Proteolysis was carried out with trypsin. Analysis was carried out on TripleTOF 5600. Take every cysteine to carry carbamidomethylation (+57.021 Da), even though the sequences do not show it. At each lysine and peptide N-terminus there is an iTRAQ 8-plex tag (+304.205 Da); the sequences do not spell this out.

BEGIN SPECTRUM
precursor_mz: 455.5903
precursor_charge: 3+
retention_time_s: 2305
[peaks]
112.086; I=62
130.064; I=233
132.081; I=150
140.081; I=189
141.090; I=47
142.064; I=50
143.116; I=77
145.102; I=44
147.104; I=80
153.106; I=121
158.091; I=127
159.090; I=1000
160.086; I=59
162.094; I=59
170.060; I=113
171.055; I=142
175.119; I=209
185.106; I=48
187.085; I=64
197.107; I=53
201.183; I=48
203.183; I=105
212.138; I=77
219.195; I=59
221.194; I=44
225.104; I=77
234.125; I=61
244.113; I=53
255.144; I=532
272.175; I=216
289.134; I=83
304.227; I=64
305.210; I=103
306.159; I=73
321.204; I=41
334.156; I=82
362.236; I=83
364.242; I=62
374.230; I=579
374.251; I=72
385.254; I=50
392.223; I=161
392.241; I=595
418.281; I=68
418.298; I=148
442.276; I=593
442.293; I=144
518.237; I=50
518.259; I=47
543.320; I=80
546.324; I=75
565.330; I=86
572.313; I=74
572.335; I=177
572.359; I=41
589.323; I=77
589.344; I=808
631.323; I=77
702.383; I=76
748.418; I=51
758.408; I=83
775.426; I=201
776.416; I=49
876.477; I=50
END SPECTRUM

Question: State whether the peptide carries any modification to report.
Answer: No modifications to list.

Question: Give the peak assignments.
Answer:
  175.119 y1
  272.175 y2
  385.254 y3
  442.276 y4
  589.344 y5
  775.426 y6
  876.477 y7
  392.241 b1
  776.416 b4
  158.091 y1-NH3
  255.144 y2-NH3
  572.313 y5-NH3
  572.335 b3-H2O
  758.408 b4-H2O
  364.242 a1
  306.159 internal WF-CO
  334.156 internal WF
  112.086 imm R-NH3
  159.090 imm W
  305.210 whole tag

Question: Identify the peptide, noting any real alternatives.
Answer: SPTWFGIPR
Confidence: 0.99

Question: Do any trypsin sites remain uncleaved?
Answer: Count: 0.